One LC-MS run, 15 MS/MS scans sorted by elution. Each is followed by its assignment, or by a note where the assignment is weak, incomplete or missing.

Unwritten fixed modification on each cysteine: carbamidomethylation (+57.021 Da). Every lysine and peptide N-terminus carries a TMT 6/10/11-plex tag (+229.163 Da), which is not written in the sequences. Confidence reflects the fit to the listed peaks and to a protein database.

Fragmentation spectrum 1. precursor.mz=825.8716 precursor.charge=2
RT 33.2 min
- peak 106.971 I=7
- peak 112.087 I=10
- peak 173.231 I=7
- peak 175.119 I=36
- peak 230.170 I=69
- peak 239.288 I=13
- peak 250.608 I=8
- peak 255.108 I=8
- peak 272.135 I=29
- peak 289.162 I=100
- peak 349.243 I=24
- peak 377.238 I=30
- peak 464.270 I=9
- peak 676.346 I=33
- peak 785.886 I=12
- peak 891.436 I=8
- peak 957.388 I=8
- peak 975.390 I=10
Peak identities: 112.09 = immonium R-NH3 | 175.12 = y1 | 230.17 = cleaved tag | 272.14 = y2-NH3 | 289.16 = y2 | 349.24 = a1 | 377.24 = b1 | 464.27 = b2 | 676.35 = b4 | 891.44 = b6 | 957.39 = y7-H2O | 975.39 = y7
Call: FSPDSQY[Phospho]IDNR
Confidence: confident

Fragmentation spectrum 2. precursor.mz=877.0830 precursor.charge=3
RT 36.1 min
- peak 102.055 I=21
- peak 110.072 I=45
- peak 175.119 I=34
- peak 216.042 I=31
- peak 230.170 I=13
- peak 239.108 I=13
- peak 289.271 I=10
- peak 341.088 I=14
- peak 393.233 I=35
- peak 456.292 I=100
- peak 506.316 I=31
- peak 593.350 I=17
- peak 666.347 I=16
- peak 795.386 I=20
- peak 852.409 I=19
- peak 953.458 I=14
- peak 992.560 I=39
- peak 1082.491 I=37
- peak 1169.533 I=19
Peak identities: 102.06 = immonium E | 110.07 = immonium H | 175.12 = y1 | 216.04 = immonium Y(ph) | 230.17 = cleaved tag | 341.09 = internal PY[Phospho] | 393.23 = b1 | 456.29 = y4 | 506.32 = b2 | 593.35 = y5 | 666.35 = b3 | 795.39 = b4 | 852.41 = b5 | 953.46 = b6 | 992.56 = y9 | 1082.49 = b7 | 1169.53 = b8
Call: YLCEGTESPY[Phospho]QTGQLHPAIR
Confidence: likely
Not ruled out: YLCEGTES[Phospho]PYQTGQLHPAIR [unlikely]; YLCEGTESPYQT[Phospho]GQLHPAIR [unlikely]

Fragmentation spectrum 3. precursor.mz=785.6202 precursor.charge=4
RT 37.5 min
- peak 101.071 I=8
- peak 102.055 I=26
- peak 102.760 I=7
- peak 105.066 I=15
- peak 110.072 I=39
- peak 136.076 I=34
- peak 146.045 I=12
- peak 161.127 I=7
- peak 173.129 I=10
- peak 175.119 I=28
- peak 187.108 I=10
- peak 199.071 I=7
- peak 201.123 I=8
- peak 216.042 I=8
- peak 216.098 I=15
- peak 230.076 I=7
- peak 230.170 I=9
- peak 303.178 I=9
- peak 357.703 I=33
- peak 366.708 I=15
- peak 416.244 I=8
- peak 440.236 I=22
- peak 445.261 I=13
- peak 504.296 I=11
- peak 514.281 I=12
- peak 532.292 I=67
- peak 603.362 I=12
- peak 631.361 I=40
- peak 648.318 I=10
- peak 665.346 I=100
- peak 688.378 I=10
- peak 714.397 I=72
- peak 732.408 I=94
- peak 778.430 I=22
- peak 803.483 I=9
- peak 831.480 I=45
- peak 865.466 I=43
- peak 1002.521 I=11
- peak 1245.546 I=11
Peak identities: 101.07 = immonium Q | 102.06 = immonium E | 110.07 = immonium H | 136.08 = immonium Y | 173.13 = internal VT-CO | 175.12 = y1 | 187.11 = internal SV | 201.12 = internal VT | 216.04 = immonium Y(ph) | 216.10 = internal SQ | 230.08 = internal DN | 230.17 = cleaved tag | 303.18 = y2 | 440.24 = y3 | 445.26 = b2 | 504.30 = a3 | 514.28 = b3-H2O | 532.29 = b3 | 603.36 = a4 | 631.36 = b4 | 648.32 = y5-NH3 | 665.35 = y5 | 714.40 = b5-H2O | 732.41 = b5 | 778.43 = y6 | 803.48 = a6 | 831.48 = b6 | 865.47 = y7 | 1002.52 = y8 | 1245.55 = y9
Call: QSSVTVVSQYDNLEDY[Phospho]HSLPQHQR
Confidence: possible
Not ruled out: QSSVTVVSQY[Phospho]DNLEDYHSLPQHQR [unlikely]; QSSVTVVS[Phospho]QYDNLEDYHSLPQHQR [unlikely]

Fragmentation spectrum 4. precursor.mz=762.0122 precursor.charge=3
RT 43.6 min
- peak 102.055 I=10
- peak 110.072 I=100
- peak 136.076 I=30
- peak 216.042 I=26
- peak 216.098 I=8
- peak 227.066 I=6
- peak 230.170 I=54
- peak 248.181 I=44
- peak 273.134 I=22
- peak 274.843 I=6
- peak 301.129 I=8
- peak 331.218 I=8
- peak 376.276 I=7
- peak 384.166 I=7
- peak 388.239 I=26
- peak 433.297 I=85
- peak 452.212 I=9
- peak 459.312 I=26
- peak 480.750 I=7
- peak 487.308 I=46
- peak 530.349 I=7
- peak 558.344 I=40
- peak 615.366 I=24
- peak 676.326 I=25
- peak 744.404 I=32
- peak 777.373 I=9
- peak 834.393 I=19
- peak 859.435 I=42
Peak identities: 102.06 = immonium E | 136.08 = immonium Y | 216.04 = immonium Y(ph) | 230.17 = cleaved tag | 331.22 = b1 | 376.28 = y1 | 388.24 = b2 | 433.30 = y2 | 452.21 = y6-H2O++ | 459.31 = a3 | 487.31 = b3 | 530.35 = a4 | 558.34 = b4 | 615.37 = b5 | 676.33 = y3 | 744.40 = b6 | 777.37 = y4 | 834.39 = y5 | 859.44 = b7
Call: TGVAGEDM[Oxidation]QDNSGTY[Phospho]GK
Confidence: confident

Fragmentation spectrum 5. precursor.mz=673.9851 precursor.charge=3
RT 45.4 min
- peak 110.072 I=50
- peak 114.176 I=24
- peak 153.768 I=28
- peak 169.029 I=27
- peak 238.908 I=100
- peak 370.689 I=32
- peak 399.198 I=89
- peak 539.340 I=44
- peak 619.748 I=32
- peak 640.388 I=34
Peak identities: 110.07 = immonium H | 370.69 = b4++ | 399.20 = b5++ | 539.34 = y2 | 640.39 = y3
Call: MQNHGY[Phospho]ENPTYK
Confidence: likely
Not ruled out: MQNHGYENPT[Phospho]YK [unlikely]

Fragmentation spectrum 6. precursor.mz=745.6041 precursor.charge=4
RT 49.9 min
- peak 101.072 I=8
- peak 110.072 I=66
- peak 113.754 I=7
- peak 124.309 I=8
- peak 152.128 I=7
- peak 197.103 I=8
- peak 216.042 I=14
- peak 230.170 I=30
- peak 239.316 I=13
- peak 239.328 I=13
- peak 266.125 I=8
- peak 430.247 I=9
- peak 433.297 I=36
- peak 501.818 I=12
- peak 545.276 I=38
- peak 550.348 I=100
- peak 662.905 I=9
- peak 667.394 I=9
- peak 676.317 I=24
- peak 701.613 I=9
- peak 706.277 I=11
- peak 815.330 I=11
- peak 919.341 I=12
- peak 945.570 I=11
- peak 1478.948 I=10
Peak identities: 101.07 = immonium Q | 110.07 = immonium H | 216.04 = immonium Y(ph) | 230.17 = cleaved tag | 266.13 = internal HQ | 430.25 = b2 | 433.30 = y2 | 501.82 = y5++ | 545.28 = b3 | 550.35 = y6++ | 662.91 = y9-H3PO4++ | 667.39 = internal PPKD | 676.32 = b4 | 706.28 = b10-H2O++ | 919.34 = b5
Call: AEDMY[Phospho]SAQSHQAAT[Phospho]PPKDGK
Confidence: possible
Not ruled out: AEDMY[Phospho]SAQS[Phospho]HQAATPPKDGK [unlikely]; AEDMY[Phospho]S[Phospho]AQSHQAATPPKDGK [unlikely]

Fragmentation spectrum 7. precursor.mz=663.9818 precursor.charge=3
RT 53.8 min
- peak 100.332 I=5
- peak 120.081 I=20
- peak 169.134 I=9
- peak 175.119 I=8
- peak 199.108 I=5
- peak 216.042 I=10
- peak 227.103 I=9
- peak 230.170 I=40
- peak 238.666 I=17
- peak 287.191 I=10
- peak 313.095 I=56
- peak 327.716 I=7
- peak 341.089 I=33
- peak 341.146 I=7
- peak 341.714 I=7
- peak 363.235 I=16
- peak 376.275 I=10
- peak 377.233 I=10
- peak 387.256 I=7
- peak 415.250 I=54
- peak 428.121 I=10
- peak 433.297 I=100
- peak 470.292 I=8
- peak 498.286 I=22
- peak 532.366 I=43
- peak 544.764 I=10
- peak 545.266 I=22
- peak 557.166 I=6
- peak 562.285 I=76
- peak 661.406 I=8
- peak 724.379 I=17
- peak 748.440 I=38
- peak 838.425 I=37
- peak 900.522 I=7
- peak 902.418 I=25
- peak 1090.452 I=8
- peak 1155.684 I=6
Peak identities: 199.11 = internal PE-CO | 216.04 = immonium Y(ph) | 227.10 = internal PE | 230.17 = cleaved tag | 287.19 = b1 | 313.10 = internal PY[Phospho]-CO | 341.09 = internal PY[Phospho] | 341.15 = internal PEN | 376.28 = y1 | 387.26 = a2 | 415.25 = b2 | 428.12 = internal PY[Phospho]S | 433.30 = y2 | 498.29 = b3-CH4SO | 532.37 = y3 | 544.76 = y7++ | 557.17 = internal PY[Phospho]SE | 562.29 = b3 | 661.41 = y4 | 724.38 = b5-CH4SO | 748.44 = y5 | 838.43 = b6-CH4SO | 902.42 = b6
Call: GQM[Oxidation]PENPY[Phospho]SEVGK
Confidence: confident

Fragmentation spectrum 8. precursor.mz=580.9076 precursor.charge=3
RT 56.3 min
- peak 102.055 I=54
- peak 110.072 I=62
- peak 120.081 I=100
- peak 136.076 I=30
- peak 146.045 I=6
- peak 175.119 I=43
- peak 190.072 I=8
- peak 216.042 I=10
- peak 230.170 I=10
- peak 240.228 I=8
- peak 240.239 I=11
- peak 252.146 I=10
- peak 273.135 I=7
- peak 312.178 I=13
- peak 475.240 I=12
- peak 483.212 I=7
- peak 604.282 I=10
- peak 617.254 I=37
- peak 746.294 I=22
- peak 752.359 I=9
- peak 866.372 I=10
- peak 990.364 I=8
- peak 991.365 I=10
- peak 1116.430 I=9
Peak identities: 102.06 = immonium E | 110.07 = immonium H | 120.08 = immonium F | 136.08 = immonium Y | 175.12 = y1 | 216.04 = immonium Y(ph) | 230.17 = cleaved tag | 312.18 = y2 | 475.24 = y3 | 604.28 = y4 | 617.25 = b3 | 746.29 = b4 | 866.37 = y6 | 990.36 = b6
Call: SY[Phospho]GEEDFEYHR
Confidence: confident

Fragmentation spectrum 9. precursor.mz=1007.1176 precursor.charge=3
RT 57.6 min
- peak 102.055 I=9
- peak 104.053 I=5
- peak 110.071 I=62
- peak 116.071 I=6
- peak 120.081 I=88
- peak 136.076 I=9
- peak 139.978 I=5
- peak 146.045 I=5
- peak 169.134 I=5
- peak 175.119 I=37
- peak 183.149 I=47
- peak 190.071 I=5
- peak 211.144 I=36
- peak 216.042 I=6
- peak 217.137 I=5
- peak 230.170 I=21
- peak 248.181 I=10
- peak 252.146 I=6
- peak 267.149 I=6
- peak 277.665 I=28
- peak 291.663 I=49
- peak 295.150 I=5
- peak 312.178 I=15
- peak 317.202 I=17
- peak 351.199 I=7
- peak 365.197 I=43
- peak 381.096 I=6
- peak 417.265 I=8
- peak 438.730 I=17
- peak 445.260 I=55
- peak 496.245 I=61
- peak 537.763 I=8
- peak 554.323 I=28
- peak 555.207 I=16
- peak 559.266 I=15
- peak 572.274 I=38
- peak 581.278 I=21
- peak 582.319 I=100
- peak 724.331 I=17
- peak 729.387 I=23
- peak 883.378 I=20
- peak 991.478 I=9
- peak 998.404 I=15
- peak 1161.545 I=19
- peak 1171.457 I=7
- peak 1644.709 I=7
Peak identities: 104.05 = immonium M | 110.07 = immonium H | 120.08 = immonium F | 136.08 = immonium Y | 175.12 = y1 | 183.15 = internal PL-CO | 211.14 = internal PL | 216.04 = immonium Y(ph) | 230.17 = cleaved tag | 291.66 = b3++ | 295.15 = y2-NH3 | 312.18 = y2 | 317.20 = b1 | 365.20 = b4++ | 381.10 = internal Y[Phospho]H | 417.27 = a2 | 438.73 = b5++ | 445.26 = b2 | 496.25 = b6++ | 537.76 = b7-H2O++ | 554.32 = a3 | 555.21 = y3 | 581.28 = b8-H2O++ | 582.32 = b3 | 729.39 = b4 | 883.38 = y6 | 991.48 = b6 | 998.40 = y7 | 1161.55 = b8-H2O
Call: SQHFFDTSVPLMDDGDDNTLY[Phospho]HR
Confidence: probable

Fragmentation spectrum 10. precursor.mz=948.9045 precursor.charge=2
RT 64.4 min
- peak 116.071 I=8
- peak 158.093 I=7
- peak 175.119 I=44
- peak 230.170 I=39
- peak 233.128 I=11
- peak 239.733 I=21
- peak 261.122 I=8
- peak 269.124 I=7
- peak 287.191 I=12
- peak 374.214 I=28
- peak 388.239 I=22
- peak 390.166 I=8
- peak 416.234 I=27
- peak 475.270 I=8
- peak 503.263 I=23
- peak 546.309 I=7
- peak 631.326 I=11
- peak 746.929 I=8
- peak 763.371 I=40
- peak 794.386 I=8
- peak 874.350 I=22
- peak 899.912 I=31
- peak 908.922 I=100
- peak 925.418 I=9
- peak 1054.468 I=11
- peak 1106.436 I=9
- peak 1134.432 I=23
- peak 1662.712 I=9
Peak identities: 158.09 = y1-NH3 | 175.12 = y1 | 230.17 = cleaved tag | 233.13 = internal PY-CO | 261.12 = internal PY | 287.19 = b1 | 374.21 = y3 | 388.24 = a2 | 390.17 = internal EPY | 416.23 = b2 | 475.27 = a3 | 503.26 = b3 | 631.33 = b5 | 763.37 = y6 | 874.35 = b6 | 899.91 = precursor-H3PO4++ | 1106.44 = a8 | 1134.43 = b8
Call: GESAGY[Phospho]MEPYEAQR
Confidence: confident

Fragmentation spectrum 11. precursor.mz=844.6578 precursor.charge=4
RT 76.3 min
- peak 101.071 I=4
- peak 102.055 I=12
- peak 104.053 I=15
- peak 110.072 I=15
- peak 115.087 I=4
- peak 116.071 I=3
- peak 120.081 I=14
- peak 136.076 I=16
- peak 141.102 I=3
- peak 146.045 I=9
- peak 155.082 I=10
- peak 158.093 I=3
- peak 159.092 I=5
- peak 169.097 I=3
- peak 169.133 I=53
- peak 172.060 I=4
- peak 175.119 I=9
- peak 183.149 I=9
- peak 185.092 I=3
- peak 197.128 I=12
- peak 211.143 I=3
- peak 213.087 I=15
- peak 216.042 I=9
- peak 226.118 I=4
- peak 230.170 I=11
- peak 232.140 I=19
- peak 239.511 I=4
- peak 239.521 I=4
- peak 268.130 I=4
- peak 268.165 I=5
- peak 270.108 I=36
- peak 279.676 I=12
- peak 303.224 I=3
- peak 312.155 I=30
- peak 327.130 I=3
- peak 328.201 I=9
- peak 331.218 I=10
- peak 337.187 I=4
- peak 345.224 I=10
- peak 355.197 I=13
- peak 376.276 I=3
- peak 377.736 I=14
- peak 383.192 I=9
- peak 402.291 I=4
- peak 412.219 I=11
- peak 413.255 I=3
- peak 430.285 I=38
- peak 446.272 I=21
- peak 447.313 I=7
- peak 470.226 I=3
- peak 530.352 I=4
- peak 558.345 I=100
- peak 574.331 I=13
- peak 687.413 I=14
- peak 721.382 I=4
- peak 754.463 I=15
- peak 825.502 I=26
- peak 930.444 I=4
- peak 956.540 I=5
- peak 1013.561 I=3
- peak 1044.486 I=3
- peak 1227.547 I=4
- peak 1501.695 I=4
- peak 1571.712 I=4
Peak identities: 101.07 = immonium Q | 104.05 = immonium M | 136.08 = immonium Y | 155.08 = internal GP | 158.09 = y1-NH3 | 169.13 = internal PV-CO | 175.12 = y1 | 183.15 = internal LP-CO | 185.09 = internal PD-CO | 197.13 = internal PV | 211.14 = internal LP | 213.09 = internal PD | 216.04 = immonium Y(ph) | 226.12 = internal QP | 230.17 = cleaved tag | 232.14 = y2 | 268.17 = internal PVA | 270.11 = internal GPD | 303.22 = a1 | 312.16 = internal PVD | 327.13 = internal GPDG | 328.20 = y3-NH3 | 331.22 = b1 | 345.22 = y3 | 383.19 = internal PDGL | 402.29 = a2 | 430.29 = b2 | 446.27 = y4 | 470.23 = internal PVDAS | 530.35 = a3 | 558.35 = b3 | 574.33 = y5 | 687.41 = y6 | 754.46 = b5 | 825.50 = b6 | 930.44 = y7 | 956.54 = b7 | 1013.56 = b8 | 1044.49 = y8 | 1227.55 = y10-H3PO4 | 1571.71 = y14-H3PO4
Call: TVQPVAMGPDGLPVDASSVS[Phospho]NNY[Phospho]IQTLGR
Confidence: possible
Not ruled out: TVQPVAMGPDGLPVDAS[Phospho]SVSNNY[Phospho]IQTLGR [unlikely]; TVQPVAMGPDGLPVDASS[Phospho]VSNNY[Phospho]IQTLGR [unlikely]

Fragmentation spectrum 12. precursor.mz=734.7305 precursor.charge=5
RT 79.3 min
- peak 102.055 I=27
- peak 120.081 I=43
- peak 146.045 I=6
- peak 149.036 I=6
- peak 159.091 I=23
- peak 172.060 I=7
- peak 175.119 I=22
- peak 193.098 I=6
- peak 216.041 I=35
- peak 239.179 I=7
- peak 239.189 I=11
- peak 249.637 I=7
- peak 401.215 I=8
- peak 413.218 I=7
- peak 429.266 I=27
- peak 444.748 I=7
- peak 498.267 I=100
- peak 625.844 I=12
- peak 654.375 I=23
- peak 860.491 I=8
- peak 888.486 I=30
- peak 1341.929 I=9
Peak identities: 102.06 = immonium E | 175.12 = y1 | 216.04 = immonium Y(ph) | 249.64 = y4++ | 401.22 = y3 | 498.27 = y4
Call: ESGNALDY[Phospho]QEEAGRPLRETHHNDQDPEPR
Confidence: possible
Not ruled out: ES[Phospho]GNALDYQEEAGRPLRETHHNDQDPEPR [unlikely]

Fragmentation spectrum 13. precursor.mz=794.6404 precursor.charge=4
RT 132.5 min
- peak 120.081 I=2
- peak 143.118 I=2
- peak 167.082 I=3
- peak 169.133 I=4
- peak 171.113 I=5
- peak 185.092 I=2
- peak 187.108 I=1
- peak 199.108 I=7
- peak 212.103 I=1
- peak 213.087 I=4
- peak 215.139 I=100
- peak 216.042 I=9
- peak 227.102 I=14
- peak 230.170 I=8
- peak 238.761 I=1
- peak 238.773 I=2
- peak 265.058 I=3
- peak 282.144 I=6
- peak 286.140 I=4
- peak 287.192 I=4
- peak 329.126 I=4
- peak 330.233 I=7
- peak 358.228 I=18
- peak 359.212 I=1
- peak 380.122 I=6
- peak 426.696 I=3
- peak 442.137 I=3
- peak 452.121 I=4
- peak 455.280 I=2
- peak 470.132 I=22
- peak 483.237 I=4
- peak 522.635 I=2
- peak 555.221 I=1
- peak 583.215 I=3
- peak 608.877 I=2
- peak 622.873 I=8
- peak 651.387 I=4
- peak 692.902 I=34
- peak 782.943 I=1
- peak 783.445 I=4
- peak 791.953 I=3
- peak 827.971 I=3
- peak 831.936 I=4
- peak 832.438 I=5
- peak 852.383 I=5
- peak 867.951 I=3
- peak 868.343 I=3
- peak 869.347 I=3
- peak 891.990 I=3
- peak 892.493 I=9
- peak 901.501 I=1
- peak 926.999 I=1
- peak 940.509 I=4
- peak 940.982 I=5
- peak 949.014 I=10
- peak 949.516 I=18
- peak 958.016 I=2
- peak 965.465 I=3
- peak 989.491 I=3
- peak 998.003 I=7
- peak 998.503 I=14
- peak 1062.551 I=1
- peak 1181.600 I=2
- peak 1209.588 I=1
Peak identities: 120.08 = immonium F | 143.12 = internal LG-CO | 167.08 = internal PS-H2O | 171.11 = internal LG | 185.09 = internal PS | 199.11 = internal PT | 212.10 = internal NP | 215.14 = y2 | 216.04 = immonium Y(ph) | 227.10 = internal PE | 230.17 = cleaved tag | 282.14 = internal PPS | 286.14 = internal PST | 287.19 = b1 | 330.23 = a2 | 358.23 = b2 | 380.12 = internal T[Phospho]PT | 452.12 = internal PEY[Phospho]-H2O | 455.28 = b3 | 470.13 = internal PEY[Phospho] | 583.22 = internal PEY[Phospho]L | 622.87 = b8++ | 651.39 = b9++ | 692.90 = b10-H3PO4++ | 791.95 = b12-H3PO4++ | 831.94 = b12-H2O++ | 832.44 = b12-H2O++ iso1 | 867.95 = b13-NH3++ | 891.99 = b14-H3PO4++ | 940.98 = b14++ | 949.01 = b15-H3PO4++ | 949.52 = b15-H3PO4++ iso1 | 989.49 = b15-NH3++ | 998.00 = b15++ | 998.50 = b15++ iso1
Call: GAPPSTFKGT[Phospho]PTAENPEY[Phospho]LGLDVPV
Confidence: probable

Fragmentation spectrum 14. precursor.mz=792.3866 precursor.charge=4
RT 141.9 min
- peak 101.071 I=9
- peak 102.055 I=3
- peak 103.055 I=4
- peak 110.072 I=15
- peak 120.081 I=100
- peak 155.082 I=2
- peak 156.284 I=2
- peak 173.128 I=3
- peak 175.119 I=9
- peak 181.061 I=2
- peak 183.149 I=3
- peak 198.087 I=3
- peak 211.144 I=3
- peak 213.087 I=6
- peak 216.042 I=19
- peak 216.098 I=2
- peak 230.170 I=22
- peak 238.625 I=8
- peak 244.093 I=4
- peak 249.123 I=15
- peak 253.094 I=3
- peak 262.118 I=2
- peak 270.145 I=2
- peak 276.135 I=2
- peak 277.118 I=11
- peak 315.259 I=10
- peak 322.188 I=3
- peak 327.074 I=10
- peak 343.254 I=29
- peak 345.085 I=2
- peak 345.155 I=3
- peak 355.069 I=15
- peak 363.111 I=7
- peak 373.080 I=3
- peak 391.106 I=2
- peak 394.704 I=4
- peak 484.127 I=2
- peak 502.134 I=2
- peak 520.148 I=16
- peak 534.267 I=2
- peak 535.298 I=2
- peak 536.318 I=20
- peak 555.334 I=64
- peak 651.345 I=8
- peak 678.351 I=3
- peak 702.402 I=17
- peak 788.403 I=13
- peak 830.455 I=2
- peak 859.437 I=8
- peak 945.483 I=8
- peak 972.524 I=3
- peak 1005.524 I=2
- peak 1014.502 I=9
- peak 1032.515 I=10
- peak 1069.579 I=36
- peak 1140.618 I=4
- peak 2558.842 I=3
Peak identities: 101.07 = immonium Q | 102.06 = immonium E | 110.07 = immonium H | 120.08 = immonium F | 175.12 = y1 | 183.15 = internal PL-CO | 198.09 = internal NT-H2O | 211.14 = internal PL | 213.09 = internal PD | 216.04 = immonium Y(ph) | 216.10 = internal NT | 230.17 = cleaved tag | 244.09 = internal QD | 249.12 = internal TF | 253.09 = internal HD | 262.12 = internal FN | 270.15 = internal TAP | 276.14 = internal FQ | 277.12 = internal FE | 315.26 = a1 | 322.19 = y2 | 343.25 = b1 | 345.09 = internal EY[Phospho]-CO | 355.07 = internal EY[Phospho]-H2O | 363.11 = internal Y[Phospho]F-CO | 373.08 = internal EY[Phospho] | 391.11 = internal Y[Phospho]F | 394.70 = y6++ | 502.13 = internal FEY[Phospho]-H2O | 520.15 = internal FEY[Phospho] | 534.27 = internal PLAHD | 535.30 = y9++ | 536.32 = y4 | 555.33 = b3 | 651.35 = y5 | 678.35 = y12++ | 702.40 = b4 | 788.40 = y6 | 830.46 = b5 | 859.44 = y7 | 945.48 = b6 | 972.52 = y8 | 1014.50 = b7-H2O | 1032.52 = b7 | 1069.58 = y9 | 1140.62 = y10
Call: LPDFQDSIFEY[Phospho]FNTAPLAHDLTFR
Confidence: probable

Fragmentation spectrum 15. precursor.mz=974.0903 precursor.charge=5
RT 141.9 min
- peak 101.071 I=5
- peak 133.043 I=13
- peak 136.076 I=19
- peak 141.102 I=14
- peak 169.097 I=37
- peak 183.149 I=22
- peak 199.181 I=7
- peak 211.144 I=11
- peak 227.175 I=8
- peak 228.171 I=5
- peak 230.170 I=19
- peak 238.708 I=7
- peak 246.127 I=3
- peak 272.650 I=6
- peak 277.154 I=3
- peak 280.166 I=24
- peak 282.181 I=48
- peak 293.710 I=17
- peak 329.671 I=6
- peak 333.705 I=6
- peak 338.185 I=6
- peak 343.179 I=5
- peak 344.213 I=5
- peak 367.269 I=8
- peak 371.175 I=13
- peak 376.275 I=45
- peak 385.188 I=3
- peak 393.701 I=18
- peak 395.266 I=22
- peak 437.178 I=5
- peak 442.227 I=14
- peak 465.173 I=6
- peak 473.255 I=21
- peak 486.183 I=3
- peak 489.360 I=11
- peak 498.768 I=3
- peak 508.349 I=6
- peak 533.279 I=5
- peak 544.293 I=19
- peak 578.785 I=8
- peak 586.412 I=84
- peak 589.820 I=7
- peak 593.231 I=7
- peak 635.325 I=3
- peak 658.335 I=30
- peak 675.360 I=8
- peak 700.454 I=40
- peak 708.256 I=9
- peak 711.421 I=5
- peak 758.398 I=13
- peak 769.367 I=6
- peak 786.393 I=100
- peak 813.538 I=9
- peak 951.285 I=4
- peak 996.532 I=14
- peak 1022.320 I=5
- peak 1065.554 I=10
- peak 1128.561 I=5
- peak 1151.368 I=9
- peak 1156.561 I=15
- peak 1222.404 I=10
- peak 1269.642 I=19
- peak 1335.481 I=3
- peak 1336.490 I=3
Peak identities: 101.07 = immonium Q | 133.04 = immonium C(cam) | 136.08 = immonium Y | 141.10 = internal PA-CO | 169.10 = internal PA | 183.15 = internal PL-CO | 199.18 = internal LL-CO | 211.14 = internal PL | 227.18 = internal LL | 230.17 = cleaved tag | 277.15 = internal IY | 282.18 = internal LPA | 293.71 = y3++ | 344.21 = b1 | 371.18 = internal PLC | 376.28 = y1 | 395.27 = internal LPAL | 465.17 = internal PDDH | 473.26 = b2 | 489.36 = y2 | 508.35 = internal PALLI | 544.29 = b3 | 586.41 = y3 | 593.23 = internal PDDHQ | 658.34 = b4 | 700.45 = y4 | 708.26 = internal PDDHQD | 758.40 = a5 | 769.37 = b5-NH3 | 786.39 = b5 | 813.54 = y5 | 996.53 = b7 | 1128.56 = a8 | 1156.56 = b8 | 1269.64 = b9
Call: NEANQPLCLPALLIYTEASDYIPDDHQDY[Phospho]AEALINPIK
Confidence: unlikely
Not ruled out: NEANQPLCLPALLIYTEASDY[Phospho]IPDDHQDYAEALINPIK [unlikely]; NEANQPLCLPALLIY[Phospho]TEASDYIPDDHQDYAEALINPIK [unlikely]

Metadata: This one is from Homo sapiens. The study examines tyrosine kinase signaling networks downstream of HER2 inhibition in HER2-positive breast cancer cells, using a HER2-targeting DARPin, to look for a common adaptive response program. Phosphotyrosine peptides were enriched and quantified label-free by LC-MS. Sample details: material: epithelial cells; health: HER2-positive breast cancer; extract: phosphotyrosine immunoprecipitation and IMAC phosphopeptide enrichment. The peptides result from digestion with trypsin. MS instrument: Q Exactive | fragmentation: HCD.